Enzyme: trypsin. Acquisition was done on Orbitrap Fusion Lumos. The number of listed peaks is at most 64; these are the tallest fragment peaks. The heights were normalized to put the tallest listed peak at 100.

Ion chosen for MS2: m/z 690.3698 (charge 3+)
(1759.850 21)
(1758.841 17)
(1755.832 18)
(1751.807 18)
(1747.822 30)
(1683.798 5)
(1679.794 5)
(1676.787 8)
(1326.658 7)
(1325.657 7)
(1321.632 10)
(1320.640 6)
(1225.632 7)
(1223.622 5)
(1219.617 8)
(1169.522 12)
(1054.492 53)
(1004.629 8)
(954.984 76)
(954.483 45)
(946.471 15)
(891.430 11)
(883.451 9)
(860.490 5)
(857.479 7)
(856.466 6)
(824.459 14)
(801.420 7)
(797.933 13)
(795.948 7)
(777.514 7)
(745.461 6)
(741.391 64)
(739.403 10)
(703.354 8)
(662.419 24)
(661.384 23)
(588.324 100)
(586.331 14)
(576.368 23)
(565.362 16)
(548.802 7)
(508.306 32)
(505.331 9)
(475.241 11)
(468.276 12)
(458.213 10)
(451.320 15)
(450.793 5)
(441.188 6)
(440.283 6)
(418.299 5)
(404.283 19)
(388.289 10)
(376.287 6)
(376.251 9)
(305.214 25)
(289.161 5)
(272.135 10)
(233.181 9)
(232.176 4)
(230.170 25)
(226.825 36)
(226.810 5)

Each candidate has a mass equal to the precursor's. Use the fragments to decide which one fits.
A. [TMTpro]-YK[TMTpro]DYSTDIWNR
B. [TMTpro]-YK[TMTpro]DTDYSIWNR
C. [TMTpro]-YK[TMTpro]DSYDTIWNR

A, peptide [TMTpro]-YK[TMTpro]DYSTDIWNR. The counts of b and y ions that match are 13 for A, 11 for B and 11 for C.

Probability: 99%
Peak assignments: y4 588.324; b7(2+) 741.391; y8 1054.492; b3(2+) 508.306; whole tag 305.214; b8(2+) 797.933; b1 468.276; y9 1169.522; y3 475.241; y7 891.430; y3-17 458.213; y2-17 272.135; y5 703.354; y10(2+) 801.420; a1 440.283; y2 289.161; b2(2+) 450.793